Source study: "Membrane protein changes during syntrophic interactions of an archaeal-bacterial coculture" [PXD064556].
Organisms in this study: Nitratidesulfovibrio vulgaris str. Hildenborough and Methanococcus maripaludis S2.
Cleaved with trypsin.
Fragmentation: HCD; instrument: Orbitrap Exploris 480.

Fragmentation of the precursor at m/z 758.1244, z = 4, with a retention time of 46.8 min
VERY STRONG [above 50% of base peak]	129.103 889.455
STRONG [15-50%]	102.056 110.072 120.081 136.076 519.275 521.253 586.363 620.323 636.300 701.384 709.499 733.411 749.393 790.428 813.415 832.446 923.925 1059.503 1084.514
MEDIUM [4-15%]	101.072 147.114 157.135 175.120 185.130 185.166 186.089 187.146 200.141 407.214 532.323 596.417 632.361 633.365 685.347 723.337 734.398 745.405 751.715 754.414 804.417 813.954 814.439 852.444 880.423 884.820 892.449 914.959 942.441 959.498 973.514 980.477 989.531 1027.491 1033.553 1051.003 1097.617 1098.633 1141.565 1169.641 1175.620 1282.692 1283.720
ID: DQKEIAQVGTISANSDSTIGNIIAEAMSK, carrying a potassium ion in place of a proton (+37.956 Da) at an undetermined site
Confidence: 40%
Other candidates: something unlisted (prob. 60%)
Precursor neutral mass: 3028.468 Da
Peaks accounted for: 101.072 imm(Q); 102.056 imm(E); 129.103 y1-H2O+; 147.114 y1+; 407.214 b7++; 636.300 y6+; 685.347 b6+; 749.393 y7+; 813.415 b7+; 880.423 y17++; 923.925 y18++; 942.441 b18++; 959.498 y9-NH3+; 980.477 y19++; 1027.491 b20++; 1033.553 y10+; 1051.003 y21-NH3++; 1059.503 y21++; 1084.514 b21++